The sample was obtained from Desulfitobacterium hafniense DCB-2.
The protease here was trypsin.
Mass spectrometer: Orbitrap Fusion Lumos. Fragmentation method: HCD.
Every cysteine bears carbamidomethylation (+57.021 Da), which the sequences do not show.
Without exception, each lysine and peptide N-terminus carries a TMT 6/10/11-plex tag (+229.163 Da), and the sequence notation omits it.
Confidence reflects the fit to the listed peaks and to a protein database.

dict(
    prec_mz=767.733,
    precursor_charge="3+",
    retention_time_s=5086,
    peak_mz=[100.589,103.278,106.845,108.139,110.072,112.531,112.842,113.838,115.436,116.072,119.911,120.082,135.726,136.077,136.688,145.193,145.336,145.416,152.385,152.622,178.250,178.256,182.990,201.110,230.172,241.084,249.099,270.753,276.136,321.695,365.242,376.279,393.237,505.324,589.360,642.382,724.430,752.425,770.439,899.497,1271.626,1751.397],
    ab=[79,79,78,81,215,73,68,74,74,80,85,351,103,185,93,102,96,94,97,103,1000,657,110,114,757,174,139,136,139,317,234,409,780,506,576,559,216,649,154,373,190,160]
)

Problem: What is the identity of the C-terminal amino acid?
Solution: Lysine, written K.

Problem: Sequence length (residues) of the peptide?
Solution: Number of residues: 14.

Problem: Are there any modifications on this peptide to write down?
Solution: Yes, the peptide is modified: oxidation on M9.

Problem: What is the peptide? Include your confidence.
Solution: YPVYFQEDM[Oxidation]LQHEK 99%

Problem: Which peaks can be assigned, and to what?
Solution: H immonium (110.07) | F immonium (120.08) | Y immonium (136.08) | whole tag (230.17) | int(FQ) (276.14) | y3²⁺ (321.70) | a1 (365.24) | y1 (376.28) | b1 (393.24) | y2 (505.32) | b3 (589.36) | y3 (642.38) | a4 (724.43) | b4 (752.43) | y4 (770.44) | b5 (899.50) | b8 (1271.63)

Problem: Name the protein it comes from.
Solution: Cys-tRNA(Pro)/Cys-tRNA(Cys) deacylase (Dhaf_4879, B8G0D7), residues 115 to 128.

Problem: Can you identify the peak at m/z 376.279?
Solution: That's y1 at m/z 376.279, in other words the last residue (K), charge 1+.